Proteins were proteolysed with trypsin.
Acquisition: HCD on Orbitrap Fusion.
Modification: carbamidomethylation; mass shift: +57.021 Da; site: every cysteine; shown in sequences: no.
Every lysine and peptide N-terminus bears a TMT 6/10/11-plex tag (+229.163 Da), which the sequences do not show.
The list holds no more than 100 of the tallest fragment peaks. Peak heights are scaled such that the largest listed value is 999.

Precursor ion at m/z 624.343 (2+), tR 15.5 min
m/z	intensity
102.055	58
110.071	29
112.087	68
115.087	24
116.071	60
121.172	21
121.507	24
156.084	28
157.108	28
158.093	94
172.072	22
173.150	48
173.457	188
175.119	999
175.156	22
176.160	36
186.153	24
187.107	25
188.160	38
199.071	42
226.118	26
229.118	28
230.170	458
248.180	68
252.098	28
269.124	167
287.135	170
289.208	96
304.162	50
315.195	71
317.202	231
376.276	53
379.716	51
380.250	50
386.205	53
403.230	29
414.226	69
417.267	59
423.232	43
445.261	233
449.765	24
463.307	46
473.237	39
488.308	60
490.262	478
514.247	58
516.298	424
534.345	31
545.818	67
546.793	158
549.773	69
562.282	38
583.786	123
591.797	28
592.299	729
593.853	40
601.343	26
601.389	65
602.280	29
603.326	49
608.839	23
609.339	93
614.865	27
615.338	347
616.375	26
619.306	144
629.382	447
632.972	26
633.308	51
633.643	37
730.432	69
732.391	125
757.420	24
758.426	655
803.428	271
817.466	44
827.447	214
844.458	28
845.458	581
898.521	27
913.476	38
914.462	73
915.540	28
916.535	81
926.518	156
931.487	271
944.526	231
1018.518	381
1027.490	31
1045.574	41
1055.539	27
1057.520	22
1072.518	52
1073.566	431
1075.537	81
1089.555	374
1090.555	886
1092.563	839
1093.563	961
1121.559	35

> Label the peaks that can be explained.
y1 (175.12), b5 (758.43), b6 (845.46), y4 (490.26), whole tag (230.17), b4 (629.38), b8 (1073.57), b3 (516.30), precursor-H2O^2+ (615.34), y7 (803.43), y8 (931.49), b2 (445.26), b1 (317.20), b7 (944.53), b6-H2O (827.45), y2-NH3 (287.14), b7-H2O (926.52), y5 (619.31), y6 (732.39), a1 (289.21), y1-NH3 (158.09), a7 (916.54), y8-NH3 (914.46), a5 (730.43), R-NH3 immonium (112.09), a4 (601.39), a3 (488.31), a2 (417.27), E immonium (102.06), y3-NH3 (386.21), y2 (304.16), a6 (817.47), a8 (1045.57), y4-NH3 (473.24), y8-H2O (913.48), y5-NH3 (602.28), y3 (403.23), y1-H2O (157.11), int VE (229.12), int SV (187.11)

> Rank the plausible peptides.
SQAIESVER, 99%

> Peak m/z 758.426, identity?
At m/z 758.426: b5, corresponding to the first 5 residues (SQAIE), charge 1+.